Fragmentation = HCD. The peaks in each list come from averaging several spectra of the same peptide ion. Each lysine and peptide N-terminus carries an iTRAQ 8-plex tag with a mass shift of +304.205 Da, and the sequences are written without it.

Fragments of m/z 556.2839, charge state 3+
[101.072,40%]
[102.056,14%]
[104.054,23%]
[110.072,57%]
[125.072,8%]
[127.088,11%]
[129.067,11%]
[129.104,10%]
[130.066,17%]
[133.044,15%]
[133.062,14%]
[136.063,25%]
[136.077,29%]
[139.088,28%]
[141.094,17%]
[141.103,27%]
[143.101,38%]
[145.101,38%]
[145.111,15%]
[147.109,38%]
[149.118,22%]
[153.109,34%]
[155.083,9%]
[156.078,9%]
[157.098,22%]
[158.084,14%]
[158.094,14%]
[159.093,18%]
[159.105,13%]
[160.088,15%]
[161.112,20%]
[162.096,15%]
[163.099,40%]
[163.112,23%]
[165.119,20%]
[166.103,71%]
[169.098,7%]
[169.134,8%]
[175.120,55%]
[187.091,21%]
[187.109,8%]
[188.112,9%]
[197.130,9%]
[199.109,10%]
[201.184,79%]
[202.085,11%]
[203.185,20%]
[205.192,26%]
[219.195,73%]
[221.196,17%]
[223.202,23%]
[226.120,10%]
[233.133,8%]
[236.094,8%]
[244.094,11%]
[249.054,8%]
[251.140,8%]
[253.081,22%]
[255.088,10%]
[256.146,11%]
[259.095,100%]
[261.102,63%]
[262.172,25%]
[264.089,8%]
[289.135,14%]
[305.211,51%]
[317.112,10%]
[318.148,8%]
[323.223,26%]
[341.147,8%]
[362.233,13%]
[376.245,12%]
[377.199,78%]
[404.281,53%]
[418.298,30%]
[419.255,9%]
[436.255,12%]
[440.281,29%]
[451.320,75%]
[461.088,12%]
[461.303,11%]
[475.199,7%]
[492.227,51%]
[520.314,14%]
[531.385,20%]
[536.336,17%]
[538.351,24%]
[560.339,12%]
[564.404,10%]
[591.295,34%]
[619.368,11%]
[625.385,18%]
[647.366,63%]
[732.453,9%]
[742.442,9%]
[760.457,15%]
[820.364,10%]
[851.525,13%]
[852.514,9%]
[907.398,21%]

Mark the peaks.
y1+ +R = 175.120, y3+ +AM = 377.199, y4+ +N[Deamidated] = 492.227, y5+ +V = 591.295, y7+ +ND = 820.364, y8+ +S = 907.398, b1+ +V = 404.281, b3+ +DQ = 647.366, b4+ +L = 760.457, y1-NH3+ = 158.094, y2-NH3+ = 289.135, y4-NH3+ = 475.199, b4-H2O+ = 742.442, a3+ = 619.368, a4+ = 732.453, imm Q = 101.072, imm M = 104.054, cleaved tag = 305.211

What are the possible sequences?
VDQLSNDVN[Deamidated]AMR [0.99]

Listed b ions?
b1, b3 and b4.

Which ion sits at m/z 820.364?
m/z 820.364 is y7+: the last 7 residues (NDVNAMR), charge 1+.